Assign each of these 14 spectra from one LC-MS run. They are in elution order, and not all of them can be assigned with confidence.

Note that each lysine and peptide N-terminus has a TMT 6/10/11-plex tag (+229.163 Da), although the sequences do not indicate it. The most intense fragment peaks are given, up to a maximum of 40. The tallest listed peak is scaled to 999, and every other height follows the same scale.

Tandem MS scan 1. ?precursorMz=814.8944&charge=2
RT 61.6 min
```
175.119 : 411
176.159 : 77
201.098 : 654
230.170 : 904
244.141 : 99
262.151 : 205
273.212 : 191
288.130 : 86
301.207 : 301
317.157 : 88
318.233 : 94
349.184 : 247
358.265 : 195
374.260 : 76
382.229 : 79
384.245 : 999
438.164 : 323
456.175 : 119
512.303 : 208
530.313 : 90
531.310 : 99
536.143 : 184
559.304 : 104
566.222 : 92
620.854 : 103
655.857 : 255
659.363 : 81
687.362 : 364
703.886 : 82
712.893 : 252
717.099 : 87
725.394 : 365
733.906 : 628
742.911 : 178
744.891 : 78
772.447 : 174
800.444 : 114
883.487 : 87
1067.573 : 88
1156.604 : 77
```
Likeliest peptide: SGGGAQLM(ox)PS(ph)RSR
Chance of being right: 55%
Runners-up: SGGGAQLM(ox)PSRS(ph)R, probability 30%
Peak assignments, assuming the first:
y(1)	175.119
intact tag	230.170
y(2)-18	244.141
y(2)	262.151
a(5)	531.310
b(5)	559.304
a(6)	659.363
b(6)	687.362
a(7)	772.447
b(7)	800.444
b(8)-64	883.487

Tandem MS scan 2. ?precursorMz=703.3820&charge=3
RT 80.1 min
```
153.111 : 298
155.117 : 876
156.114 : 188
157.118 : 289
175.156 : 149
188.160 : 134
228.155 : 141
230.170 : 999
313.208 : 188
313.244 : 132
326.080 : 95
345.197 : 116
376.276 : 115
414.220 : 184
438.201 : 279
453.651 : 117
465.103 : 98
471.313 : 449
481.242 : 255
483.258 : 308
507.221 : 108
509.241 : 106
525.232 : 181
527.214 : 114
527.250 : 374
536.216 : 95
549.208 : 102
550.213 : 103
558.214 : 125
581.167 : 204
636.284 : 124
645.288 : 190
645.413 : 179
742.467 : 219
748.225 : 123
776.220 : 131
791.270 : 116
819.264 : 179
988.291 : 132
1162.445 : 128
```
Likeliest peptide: DS(ph)PAKEEAPPATK
Chance of being right: 90%
PTMs: phosphorylation on S2
Monoisotopic mass: 2107.1171 Da
Explained intensity: 21%
Peak assignments:
intact tag	230.170
b(1)	345.197
y(1)	376.276
b(2)-98	414.220
y(4)	645.413
y(5)	742.467

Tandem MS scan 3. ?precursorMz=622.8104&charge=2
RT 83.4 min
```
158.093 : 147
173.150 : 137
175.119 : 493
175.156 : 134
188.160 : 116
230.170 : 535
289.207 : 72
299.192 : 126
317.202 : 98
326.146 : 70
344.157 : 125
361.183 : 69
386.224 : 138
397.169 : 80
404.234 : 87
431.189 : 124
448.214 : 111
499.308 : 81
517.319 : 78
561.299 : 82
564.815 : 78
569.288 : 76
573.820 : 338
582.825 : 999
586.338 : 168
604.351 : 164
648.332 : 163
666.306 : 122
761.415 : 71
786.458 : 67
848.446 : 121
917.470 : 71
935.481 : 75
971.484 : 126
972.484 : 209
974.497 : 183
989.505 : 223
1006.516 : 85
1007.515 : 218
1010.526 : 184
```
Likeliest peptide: S(ph)SISLSGER
Chance of being right: 95%
Runners-up: SS(ph)ISLSGER, probability 5%
PTMs: phosphorylation on S1
Monoisotopic mass: 1243.6012 Da
Explained intensity: 47%
Peak assignments, assuming the first:
y(1)-17	158.093
y(1)	175.119
intact tag	230.170
y(3)-17	344.157
y(3)	361.183
b(2)-98	386.224
b(1)	397.169
y(4)-17	431.189
y(4)	448.214
b(3)-98	499.308
y(5)	561.299
a(3)	569.288
precursor-98^2	573.820
b(4)-98	586.338
y(6)	648.332
b(4)-18	666.306
y(7)	761.415
b(6)-98	786.458
y(8)	848.446

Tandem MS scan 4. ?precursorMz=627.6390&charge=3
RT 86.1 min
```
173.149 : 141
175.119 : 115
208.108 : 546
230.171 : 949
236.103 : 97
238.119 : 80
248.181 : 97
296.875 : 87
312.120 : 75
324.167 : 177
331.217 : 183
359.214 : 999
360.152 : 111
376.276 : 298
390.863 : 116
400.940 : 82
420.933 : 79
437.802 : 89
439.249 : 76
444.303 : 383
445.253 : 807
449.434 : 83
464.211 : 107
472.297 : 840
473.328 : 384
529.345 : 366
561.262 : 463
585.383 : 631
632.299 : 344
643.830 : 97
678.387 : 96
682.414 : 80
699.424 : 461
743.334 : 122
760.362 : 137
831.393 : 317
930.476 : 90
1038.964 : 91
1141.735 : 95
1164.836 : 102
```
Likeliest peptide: EILNSS(ph)PAQAPSRDS
Chance of being right: 60%
Runners-up: EILNS(ph)SPAQAPSRDS, probability 40%
Peak assignments, assuming the first:
intact tag	230.171
a(1)	331.217
b(1)	359.214
y(3)-17	360.152
a(2)	444.303
y(4)	464.211
b(2)	472.297
y(5)	561.262
b(3)	585.383
y(6)	632.299
b(4)	699.424
y(7)-17	743.334
y(7)	760.362
y(8)	831.393

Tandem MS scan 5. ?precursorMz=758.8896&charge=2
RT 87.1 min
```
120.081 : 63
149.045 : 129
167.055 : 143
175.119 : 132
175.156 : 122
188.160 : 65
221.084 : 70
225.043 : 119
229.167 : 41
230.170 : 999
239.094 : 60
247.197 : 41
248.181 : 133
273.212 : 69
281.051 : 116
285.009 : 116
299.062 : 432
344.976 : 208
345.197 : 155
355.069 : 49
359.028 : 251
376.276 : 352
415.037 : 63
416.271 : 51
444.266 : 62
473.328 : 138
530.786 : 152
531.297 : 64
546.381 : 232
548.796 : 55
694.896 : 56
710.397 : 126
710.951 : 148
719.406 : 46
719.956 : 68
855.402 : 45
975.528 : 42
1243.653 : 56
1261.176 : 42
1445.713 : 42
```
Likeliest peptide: DVSS(ph)SADGLK
Chance of being right: 55%
Runners-up: DVSSS(ph)ADGLK, probability 40%
Peak assignments, assuming the first:
intact tag	230.170
b(1)	345.197
y(1)	376.276
a(2)	416.271
b(2)	444.266
b(3)	531.297
y(3)	546.381
y(8)-98	975.528

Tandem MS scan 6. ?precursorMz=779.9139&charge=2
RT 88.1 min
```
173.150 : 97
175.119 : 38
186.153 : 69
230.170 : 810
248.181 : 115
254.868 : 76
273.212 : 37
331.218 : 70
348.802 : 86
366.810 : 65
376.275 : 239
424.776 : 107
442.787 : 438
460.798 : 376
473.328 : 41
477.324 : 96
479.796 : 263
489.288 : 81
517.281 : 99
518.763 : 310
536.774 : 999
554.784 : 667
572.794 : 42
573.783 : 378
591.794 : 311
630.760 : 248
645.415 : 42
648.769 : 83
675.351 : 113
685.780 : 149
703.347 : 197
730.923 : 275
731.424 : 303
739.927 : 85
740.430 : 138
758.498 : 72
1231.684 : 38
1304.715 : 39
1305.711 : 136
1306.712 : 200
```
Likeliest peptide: TGEGEIS(ph)VTK
Chance of being right: 90%
PTMs: phosphorylation on S7
Monoisotopic mass: 1557.8057 Da
Explained intensity: 30%
Peak assignments:
intact tag	230.170
b(1)	331.218
y(1)	376.275
y(2)	477.324
a(3)	489.288
b(3)	517.281
y(4)-98	645.415
a(5)	675.351
b(5)	703.347
precursor-98^2	730.923
precursor-98^2 isotope	731.424
y(5)-98	758.498

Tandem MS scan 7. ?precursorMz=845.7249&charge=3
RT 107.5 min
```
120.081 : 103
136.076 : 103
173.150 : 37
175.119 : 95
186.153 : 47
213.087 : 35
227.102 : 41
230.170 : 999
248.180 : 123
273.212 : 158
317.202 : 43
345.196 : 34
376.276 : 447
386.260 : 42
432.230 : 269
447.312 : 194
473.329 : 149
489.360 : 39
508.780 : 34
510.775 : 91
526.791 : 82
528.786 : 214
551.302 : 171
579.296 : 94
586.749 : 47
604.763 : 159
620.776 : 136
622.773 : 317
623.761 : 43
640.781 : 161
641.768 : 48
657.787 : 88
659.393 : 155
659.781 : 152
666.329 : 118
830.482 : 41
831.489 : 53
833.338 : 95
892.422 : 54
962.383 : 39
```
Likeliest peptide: DDEEDEIDEGDVDPEDLK
Chance of being right: 90%
PTMs: only the fixed ones
Monoisotopic mass: 2534.1437 Da
Explained intensity: 37%
Peak assignments:
intact tag	230.170
a(1)	317.202
b(1)	345.196
y(1)	376.276
a(2)	432.230
y(2)	489.360
y(5)	830.482
b(5)	833.338
b(6)	962.383

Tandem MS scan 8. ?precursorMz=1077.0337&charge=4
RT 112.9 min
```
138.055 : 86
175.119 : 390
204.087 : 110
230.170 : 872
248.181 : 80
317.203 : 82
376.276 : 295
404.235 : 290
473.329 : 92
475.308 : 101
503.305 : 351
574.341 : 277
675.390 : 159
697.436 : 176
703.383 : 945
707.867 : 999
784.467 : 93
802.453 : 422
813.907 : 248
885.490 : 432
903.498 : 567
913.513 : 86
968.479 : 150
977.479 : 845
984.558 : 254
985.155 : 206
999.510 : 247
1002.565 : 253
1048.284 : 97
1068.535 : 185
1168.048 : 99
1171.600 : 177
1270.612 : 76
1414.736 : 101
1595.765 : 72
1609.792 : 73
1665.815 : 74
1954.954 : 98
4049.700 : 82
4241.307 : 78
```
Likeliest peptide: SSVAEVTVPSS(ph)PYKHEDPTEPDSREEESPALGAIR
Chance of being right: 75%
Runners-up: SSVAEVTVPS(ph)SPYKHEDPTEPDSREEESPALGAIR, probability 20%
Peak assignments, assuming the first:
y(1)	175.119
intact tag	230.170
b(1)	317.203
b(2)	404.235
a(3)	475.308
b(3)	503.305
b(4)	574.341
a(5)	675.390
y(7)	697.436
b(5)	703.383
y(13)^2	707.867
y(8)	784.467
b(6)	802.453
y(15)^2	813.907
b(7)-18	885.490
b(7)	903.498
y(9)	913.513
y(18)-18^2	968.479
y(18)^2	977.479
b(8)-18	984.558
PYKHED internal	999.510
b(8)	1002.565
y(21)^2	1168.048
y(11)	1171.600
y(13)	1414.736
b(13)-18	1595.765
y(15)-17	1609.792

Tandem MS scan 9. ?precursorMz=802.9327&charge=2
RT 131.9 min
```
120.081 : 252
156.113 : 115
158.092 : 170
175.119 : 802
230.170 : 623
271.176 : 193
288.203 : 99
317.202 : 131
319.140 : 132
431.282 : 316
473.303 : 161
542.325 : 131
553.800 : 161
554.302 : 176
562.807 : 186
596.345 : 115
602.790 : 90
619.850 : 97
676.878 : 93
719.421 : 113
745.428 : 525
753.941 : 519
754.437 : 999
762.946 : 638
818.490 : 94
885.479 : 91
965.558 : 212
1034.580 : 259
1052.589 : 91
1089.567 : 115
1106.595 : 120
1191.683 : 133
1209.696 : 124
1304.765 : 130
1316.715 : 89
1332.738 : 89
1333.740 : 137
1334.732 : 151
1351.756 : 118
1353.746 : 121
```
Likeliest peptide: SRS(ph)FVNFGLIR
Chance of being right: 98%
PTMs: phosphorylation on S3
Monoisotopic mass: 1603.8439 Da
Explained intensity: 50%
Peak assignments:
imm. F	120.081
y(1)-17	158.092
y(1)	175.119
intact tag	230.170
y(2)-17	271.176
y(2)	288.203
b(1)	317.202
NFG internal	319.140
b(2)	473.303
b(3)-98	542.325
b(8)-98^2	553.800
b(8)-98^2 isotope	554.302
b(8)^2	602.790
y(6)	719.421
precursor-98^2	753.941
y(7)	818.490
y(8)	965.558
y(9)-98	1034.580
b(8)-98	1106.595

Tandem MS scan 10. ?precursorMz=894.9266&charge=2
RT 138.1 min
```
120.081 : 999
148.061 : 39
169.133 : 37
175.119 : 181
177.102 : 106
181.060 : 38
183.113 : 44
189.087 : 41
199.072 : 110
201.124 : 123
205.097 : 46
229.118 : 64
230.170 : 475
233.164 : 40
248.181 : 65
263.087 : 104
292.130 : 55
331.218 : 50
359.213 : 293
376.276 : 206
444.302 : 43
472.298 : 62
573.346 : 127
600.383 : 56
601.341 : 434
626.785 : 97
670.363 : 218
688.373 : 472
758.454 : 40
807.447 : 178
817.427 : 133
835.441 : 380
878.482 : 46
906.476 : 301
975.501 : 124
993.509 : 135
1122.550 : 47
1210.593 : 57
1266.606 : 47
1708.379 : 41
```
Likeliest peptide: ELESFASESGFLDE
Chance of being right: 99%
PTMs: only the fixed ones
Monoisotopic mass: 1787.8304 Da
Explained intensity: 83%
Peak assignments:
imm. F	120.081
y(1)	148.061
GF-28 internal	177.102
LD-28 internal	201.124
GF internal	205.097
LD internal	229.118
intact tag	230.170
y(2)	263.087
SGF internal	292.130
a(1)	331.218
b(1)	359.213
a(2)	444.302
b(2)	472.298
a(3)	573.346
b(3)	601.341
b(4)-18	670.363
b(4)	688.373
a(5)	807.447
b(5)-18	817.427
b(5)	835.441
a(6)	878.482
b(6)	906.476
b(7)-18	975.501
b(7)	993.509
b(8)	1122.550
b(10)	1266.606

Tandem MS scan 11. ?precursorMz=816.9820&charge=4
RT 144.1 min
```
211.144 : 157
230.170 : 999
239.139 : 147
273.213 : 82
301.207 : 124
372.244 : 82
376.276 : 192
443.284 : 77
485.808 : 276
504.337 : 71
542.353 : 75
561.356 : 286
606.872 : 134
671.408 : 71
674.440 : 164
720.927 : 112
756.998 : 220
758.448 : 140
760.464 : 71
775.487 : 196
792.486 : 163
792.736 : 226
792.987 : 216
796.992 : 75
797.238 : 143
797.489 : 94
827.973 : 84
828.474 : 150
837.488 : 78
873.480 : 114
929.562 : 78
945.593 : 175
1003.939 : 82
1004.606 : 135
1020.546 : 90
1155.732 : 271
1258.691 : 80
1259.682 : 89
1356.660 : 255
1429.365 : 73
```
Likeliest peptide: AAAS(ph)KTIEVEVDKPLGLTLGQK
Chance of being right: 50%
Runners-up: AAASKT(ph)IEVEVDKPLGLTLGQK, probability 50%
Peak assignments, assuming the first:
PL internal	211.144
intact tag	230.170
a(1)	273.213
b(1)	301.207
b(2)	372.244
y(1)	376.276
b(3)	443.284
b(6)-98^2	485.808
y(2)	504.337
b(7)-98^2	542.353
y(3)	561.356
b(8)-98^2	606.872
y(4)	674.440
b(10)-98^2	720.927
y(10)^2	756.998
y(5)	775.487
precursor-98^4	792.486
precursor-98^4 isotope	792.736
precursor-98^4 2nd isotope	792.987
b(12)-98^2	827.973
b(12)-98^2 isotope	828.474
y(7)	945.593
y(9)	1155.732

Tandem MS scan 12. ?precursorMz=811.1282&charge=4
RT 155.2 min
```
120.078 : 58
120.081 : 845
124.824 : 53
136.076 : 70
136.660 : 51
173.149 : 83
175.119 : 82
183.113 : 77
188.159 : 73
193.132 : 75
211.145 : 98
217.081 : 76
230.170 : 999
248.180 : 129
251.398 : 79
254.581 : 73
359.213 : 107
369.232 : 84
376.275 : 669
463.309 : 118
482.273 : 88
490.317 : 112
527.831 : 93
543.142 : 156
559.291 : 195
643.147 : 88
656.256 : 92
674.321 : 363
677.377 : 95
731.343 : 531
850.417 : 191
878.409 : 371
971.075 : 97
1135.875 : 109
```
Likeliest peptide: EAEDGFLSNVSEDTDEM(ox)FDDLFNK
Chance of being right: 90%
PTMs: oxidation on M17
Monoisotopic mass: 3240.4698 Da
Explained intensity: 69%
Peak assignments:
imm. F	120.081
SE internal	217.081
intact tag	230.170
b(1)	359.213
y(1)	376.275
y(2)	490.317
b(3)	559.291
b(4)	674.321
b(5)	731.343
a(6)	850.417
b(6)	878.409

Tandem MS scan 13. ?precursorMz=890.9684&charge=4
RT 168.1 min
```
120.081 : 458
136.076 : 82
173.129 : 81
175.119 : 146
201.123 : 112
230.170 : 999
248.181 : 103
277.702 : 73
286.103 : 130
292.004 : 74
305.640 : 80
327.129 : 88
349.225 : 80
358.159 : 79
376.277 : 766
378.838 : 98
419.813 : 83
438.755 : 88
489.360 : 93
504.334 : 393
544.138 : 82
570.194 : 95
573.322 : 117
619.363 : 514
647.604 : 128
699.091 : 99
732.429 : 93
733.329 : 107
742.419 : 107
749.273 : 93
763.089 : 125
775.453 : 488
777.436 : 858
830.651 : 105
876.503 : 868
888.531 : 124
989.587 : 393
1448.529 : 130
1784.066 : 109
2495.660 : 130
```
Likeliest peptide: LAFSEVLSSDTVFSAPM(ox)TETNSLLGVDQK
Chance of being right: 90%
PTMs: oxidation on M17
Monoisotopic mass: 3559.8373 Da
Explained intensity: 68%
Peak assignments:
imm. F	120.081
LS-28 internal	173.129
LS internal	201.123
intact tag	230.170
y(1)	376.277
y(2)	504.334
y(3)	619.363
y(5)	775.453
b(5)	777.436
b(6)	876.503
y(6)	888.531
b(7)	989.587

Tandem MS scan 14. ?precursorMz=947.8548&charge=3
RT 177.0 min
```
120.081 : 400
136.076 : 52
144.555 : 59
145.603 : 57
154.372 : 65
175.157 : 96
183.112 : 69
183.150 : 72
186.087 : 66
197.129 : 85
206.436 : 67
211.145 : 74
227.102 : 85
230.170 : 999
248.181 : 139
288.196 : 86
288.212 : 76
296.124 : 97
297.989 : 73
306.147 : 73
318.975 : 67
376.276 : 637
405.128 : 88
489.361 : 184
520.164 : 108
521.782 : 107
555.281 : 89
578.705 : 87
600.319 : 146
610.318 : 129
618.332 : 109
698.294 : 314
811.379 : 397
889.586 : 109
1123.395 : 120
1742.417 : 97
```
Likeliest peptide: SS(ph)VDLPESVGVFGQQISLSLLK
Chance of being right: 40%
Runners-up: S(ph)SVDLPESVGVFGQQISLSLLK, probability 20%; other, probability 40%
Peak assignments, assuming the first:
imm. F	120.081
LP-28 internal	183.150
GQ internal	186.087
LP internal	211.145
PE internal	227.102
intact tag	230.170
y(1)	376.276
y(2)	489.361
a(3)	555.281
b(4)-98	600.319
b(4)	698.294
b(5)	811.379
y(6)	889.586

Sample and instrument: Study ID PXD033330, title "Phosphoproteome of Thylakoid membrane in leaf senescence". Organism(s): Arabidopsis thaliana. The study asks how the thylakoid kinase STN7 affects leaf senescence in Arabidopsis. Thylakoid membrane proteomes and phosphoproteomes from wild type and stn7 mutant leaves across senescence were compared using 6-plex TMT labelling, with all conditions mixed in each run. Conditions of this sample: material: leaf thylakoid membrane; extract: phosphopeptides (Fe3+-NTA IMAC enrichment); fraction: 03. Protease: trypsin. Instrument | Q Exactive.